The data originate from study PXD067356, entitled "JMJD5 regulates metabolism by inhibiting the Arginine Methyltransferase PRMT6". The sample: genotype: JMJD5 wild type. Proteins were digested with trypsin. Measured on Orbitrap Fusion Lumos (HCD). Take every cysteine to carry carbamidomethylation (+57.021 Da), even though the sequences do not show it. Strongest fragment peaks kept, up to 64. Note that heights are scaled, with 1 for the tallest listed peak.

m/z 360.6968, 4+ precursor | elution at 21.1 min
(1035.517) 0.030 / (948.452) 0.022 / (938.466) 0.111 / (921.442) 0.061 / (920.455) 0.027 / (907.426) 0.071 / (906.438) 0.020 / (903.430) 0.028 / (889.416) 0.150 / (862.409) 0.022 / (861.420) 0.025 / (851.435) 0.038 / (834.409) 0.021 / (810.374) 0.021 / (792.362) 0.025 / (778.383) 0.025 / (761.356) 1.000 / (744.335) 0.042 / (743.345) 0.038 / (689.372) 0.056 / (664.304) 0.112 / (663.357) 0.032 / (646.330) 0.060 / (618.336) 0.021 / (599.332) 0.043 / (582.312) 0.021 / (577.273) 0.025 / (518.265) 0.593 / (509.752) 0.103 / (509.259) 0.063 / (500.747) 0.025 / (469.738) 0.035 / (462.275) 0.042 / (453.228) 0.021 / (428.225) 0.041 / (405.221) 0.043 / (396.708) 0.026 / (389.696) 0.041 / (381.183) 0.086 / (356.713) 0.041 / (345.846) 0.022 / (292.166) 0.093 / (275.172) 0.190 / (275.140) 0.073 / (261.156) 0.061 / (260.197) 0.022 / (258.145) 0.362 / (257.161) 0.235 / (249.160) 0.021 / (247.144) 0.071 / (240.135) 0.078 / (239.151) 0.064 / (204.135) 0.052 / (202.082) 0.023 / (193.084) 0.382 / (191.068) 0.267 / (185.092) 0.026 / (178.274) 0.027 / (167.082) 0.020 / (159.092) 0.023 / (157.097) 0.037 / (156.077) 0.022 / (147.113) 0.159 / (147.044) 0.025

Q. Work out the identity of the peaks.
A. y1 +K 147.113 | y2 +Q 275.172 | y7 851.435 | y8 +S 938.466 | y8²⁺ 469.738 | y9 +P 1035.517 | y9²⁺ 518.265 | y9³⁺ 345.846 | y10²⁺ +K 582.312 | y2-H2O 257.161 | y2-NH3 258.145 | y7-NH3 834.409 | y8-H2O 920.455 | y8-NH3 921.442 | y9-H2O²⁺ 509.259 | y9-NH3²⁺ 509.752 | a2 249.160 | internal-PSSR 428.225 | internal-PSSRFA 646.330

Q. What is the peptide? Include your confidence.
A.
  IYKPSSRFADQK: 0.99

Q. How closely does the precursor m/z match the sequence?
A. theoretical_mz=360.6965; error=+0.9 ppm.